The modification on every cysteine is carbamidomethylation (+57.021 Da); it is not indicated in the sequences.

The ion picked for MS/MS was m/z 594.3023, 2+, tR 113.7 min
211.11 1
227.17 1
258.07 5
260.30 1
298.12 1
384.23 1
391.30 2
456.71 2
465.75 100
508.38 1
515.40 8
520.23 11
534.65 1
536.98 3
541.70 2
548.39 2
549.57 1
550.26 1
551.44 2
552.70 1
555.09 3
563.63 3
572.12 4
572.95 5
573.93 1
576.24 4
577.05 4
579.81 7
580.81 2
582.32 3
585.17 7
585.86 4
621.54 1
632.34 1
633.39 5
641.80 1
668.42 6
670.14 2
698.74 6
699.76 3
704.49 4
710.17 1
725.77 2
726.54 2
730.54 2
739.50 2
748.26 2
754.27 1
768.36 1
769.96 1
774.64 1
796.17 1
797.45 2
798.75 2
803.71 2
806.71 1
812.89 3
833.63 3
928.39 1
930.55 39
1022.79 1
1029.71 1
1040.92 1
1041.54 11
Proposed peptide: (carb)-DVPEAIEMIK - very likely
Calculated monoisotopic mass: 1186.5904 Da
Precursor error: -0.3 ppm
Intensity explained: 63%
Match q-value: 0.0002
From protein: Carbamoyl phosphate synthase pyrimidine-specific small chain (pyrAA, P25993)
Protein positions: 225-234
Species: Bacillus subtilis
Precursor neutral mass: 1186.590 Da
Order taken from the database: M8-I9
What each peak is:
211.11 1 unassigned
227.17 1 unassigned
258.07 5 b2
260.30 1 unassigned
298.12 1 unassigned
384.23 1 unassigned
391.30 2 y3
456.71 2 unassigned
465.75 100 y8^2
508.38 1 unassigned
515.40 8 y9^2
520.23 11 y4
534.65 1 unassigned
536.98 3 unassigned
541.70 2 unassigned
548.39 2 unassigned
549.57 1 unassigned
550.26 1 unassigned
551.44 2 unassigned
552.70 1 unassigned
555.09 3 unassigned
563.63 3 unassigned
572.12 4 unassigned
572.95 5 unassigned
573.93 1 unassigned
576.24 4 unassigned
577.05 4 unassigned
579.81 7 unassigned
580.81 2 unassigned
582.32 3 unassigned
585.17 7 unassigned
585.86 4 unassigned
621.54 1 unassigned
632.34 1 unassigned
633.39 5 y5
641.80 1 unassigned
668.42 6 b6
670.14 2 unassigned
698.74 6 unassigned
699.76 3 unassigned
704.49 4 y6
710.17 1 unassigned
725.77 2 unassigned
726.54 2 unassigned
730.54 2 unassigned
739.50 2 unassigned
748.26 2 unassigned
754.27 1 unassigned
768.36 1 unassigned
769.96 1 unassigned
774.64 1 unassigned
796.17 1 unassigned
797.45 2 b7
798.75 2 unassigned
803.71 2 unassigned
806.71 1 unassigned
812.89 3 unassigned
833.63 3 y7
928.39 1 unassigned
930.55 39 y8
1022.79 1 unassigned
1029.71 1 unassigned
1040.92 1 unassigned
1041.54 11 b9

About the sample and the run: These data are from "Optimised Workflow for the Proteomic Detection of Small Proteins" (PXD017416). Biological source: Bacillus subtilis subsp. subtilis str. 168. The sample: strain: 168 trp+; material: cells; extract: Lys-C digest; method: LTQ Orbitrap Elite, CID. Fragmentation: CID. Fragments were measured at unit resolution, so match them within 0.5 m/z.